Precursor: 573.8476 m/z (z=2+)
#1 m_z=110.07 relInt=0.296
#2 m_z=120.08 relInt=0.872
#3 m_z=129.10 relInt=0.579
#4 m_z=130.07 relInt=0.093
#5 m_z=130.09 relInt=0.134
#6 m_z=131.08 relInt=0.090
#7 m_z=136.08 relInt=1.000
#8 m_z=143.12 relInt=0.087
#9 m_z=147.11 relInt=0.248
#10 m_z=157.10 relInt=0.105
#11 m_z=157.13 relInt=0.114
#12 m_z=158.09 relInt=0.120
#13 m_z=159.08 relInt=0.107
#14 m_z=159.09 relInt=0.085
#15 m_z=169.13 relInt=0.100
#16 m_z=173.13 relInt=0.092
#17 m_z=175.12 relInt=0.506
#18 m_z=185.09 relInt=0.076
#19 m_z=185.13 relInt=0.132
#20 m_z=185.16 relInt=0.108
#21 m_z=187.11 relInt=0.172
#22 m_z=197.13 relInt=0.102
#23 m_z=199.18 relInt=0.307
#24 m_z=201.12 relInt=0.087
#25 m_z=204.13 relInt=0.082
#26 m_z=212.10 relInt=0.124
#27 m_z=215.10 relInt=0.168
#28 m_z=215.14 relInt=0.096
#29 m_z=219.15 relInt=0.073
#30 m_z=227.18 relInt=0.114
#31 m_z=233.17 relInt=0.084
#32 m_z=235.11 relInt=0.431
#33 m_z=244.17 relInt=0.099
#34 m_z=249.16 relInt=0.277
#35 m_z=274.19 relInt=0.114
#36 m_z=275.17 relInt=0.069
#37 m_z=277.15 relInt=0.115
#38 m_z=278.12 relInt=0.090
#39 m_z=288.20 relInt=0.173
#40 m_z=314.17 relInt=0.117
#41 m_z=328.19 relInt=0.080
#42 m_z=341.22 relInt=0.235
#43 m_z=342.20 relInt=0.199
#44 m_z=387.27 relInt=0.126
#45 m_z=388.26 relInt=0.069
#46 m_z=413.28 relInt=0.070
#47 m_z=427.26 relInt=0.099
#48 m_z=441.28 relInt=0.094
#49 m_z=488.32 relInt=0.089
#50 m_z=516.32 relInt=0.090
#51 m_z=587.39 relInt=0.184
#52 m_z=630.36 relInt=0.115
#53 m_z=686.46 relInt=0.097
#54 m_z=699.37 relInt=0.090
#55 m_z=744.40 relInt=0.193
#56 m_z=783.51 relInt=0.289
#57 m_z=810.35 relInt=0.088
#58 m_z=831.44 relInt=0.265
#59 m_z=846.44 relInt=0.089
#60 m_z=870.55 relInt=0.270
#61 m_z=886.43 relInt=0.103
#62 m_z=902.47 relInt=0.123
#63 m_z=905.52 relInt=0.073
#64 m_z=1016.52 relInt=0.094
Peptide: LYSPVVSLIR
Chance of being right: 0.99
Close rivals: n/a
PTMs: none; Chemical formula: C54H91N13O14; Calculated monoisotopic mass: 1145.6808 Da; Intensity explained: 30%; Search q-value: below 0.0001; Stretches of unproven order: L1-Y2, S7-L8
Matched peaks: 136.08 imm Y, 175.12 y1, 783.51 y7, 249.16 a2, 870.55 y8, 587.39 y5, 288.20 y2, 158.09 y1-NH3, 277.15 b2, 427.26 y8-NH3²⁺, 686.46 y6, 488.32 y4, 413.28 int VSLI

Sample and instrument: Protease: trypsin. Method used for fragmentation: HCD.